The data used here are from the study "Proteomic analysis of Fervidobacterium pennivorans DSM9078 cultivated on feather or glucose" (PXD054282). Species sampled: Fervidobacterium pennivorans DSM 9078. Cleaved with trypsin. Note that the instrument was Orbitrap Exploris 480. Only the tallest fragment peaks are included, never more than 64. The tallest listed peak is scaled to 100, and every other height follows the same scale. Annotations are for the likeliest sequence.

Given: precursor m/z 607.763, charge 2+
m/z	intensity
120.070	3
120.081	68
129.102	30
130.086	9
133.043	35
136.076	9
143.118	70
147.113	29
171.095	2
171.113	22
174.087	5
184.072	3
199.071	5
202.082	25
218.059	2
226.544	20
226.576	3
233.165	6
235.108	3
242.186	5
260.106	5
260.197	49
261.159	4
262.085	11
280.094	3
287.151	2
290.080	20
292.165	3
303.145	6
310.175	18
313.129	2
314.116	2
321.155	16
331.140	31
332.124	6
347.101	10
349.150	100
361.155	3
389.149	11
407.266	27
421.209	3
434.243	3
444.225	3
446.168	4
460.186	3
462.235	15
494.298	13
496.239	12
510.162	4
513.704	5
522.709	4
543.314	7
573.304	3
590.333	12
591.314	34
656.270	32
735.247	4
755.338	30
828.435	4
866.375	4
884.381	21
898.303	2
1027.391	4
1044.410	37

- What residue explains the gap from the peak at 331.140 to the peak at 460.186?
  With a residue mass of 129.043, glutamate (E) matches the gap of 129.046.

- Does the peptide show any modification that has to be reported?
  Yes: carbamidomethylation on C3 and carbamidomethylation on C6.

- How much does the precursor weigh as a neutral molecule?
  Result 1213.511 Da; calc: (m/z − 1.00728) × 2.

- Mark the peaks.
  147.113  y1
310.175  y2
496.239  y4
656.270  y5
755.338  y6
884.381  y7
1044.410  y8
522.709  y8(2+)
171.113  b2
331.140  b3
460.186  b4
129.102  y1-H2O
130.086  y1-NH3
292.165  y2-H2O
421.209  y3-H2O
866.375  y7-H2O
1027.391  y8-NH3
513.704  y8-H2O(2+)
313.129  b3-H2O
143.118  a2
303.145  a3
347.101  int. C[+57.0215]GE
389.149  int. VC[+57.0215]E
446.168  int. EVC[+57.0215]G
510.162  int. C[+57.0215]GEY
133.043  imm(C(cam))
136.076  imm(Y)

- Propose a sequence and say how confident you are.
  AVC[+57.0215]EVC[+57.0215]GEYK (0.99)

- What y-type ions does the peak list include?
  y1, y2, y4, y5, y6, y7 and y8.

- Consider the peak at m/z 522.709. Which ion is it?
  The peak at m/z 522.709 is the ion y8(2+), which here means the last 8 residues (CEVCGEYK), charge 2+.

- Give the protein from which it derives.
  Thymidine kinase (tdk, H9UC68), residues 143 to 152.

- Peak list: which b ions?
  b2, b3 and b4.